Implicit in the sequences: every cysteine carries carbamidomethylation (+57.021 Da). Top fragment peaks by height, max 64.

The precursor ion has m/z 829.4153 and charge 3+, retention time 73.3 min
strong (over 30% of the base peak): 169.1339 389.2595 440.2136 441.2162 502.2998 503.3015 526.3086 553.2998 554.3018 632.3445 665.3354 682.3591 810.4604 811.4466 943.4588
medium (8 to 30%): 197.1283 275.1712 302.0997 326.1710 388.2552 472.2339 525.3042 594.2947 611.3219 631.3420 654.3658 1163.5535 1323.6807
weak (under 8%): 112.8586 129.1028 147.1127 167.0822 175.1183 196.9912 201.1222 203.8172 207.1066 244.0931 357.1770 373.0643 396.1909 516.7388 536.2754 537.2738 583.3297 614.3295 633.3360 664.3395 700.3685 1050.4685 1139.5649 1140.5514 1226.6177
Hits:
1. VDEKVDYSNLPSPVPYEELHR, probability 90%
PTMs: none; Calculated monoisotopic mass: 2485.2125 Da; Intensity explained: 26%; Bond coverage: 7 of 20; Order not shown by the fragments: V1-K4, V5-N9, S12-V14, P15-E17, E18-H20
Fragment annotation: y1 175.12 | y4 554.30 | y7 943.46 | y10 1226.62 | b4 472.23 | b9 1050.47 | b10 1163.55 | y4-NH3 537.27 | y5-H2O 665.34 | b5-H2O 553.30

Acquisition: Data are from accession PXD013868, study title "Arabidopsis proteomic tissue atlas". The sample is from Arabidopsis thaliana. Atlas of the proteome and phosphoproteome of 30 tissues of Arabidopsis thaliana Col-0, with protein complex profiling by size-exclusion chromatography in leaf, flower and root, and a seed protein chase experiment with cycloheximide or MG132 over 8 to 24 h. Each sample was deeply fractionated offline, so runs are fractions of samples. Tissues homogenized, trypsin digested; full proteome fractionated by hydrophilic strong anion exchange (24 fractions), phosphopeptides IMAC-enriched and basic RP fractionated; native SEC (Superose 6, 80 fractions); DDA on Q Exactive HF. Experimental condition: strain: Columbia-0; genotype: wild type. Digested with trypsin. MS instrument: Q Exactive HF | fragmentation: HCD.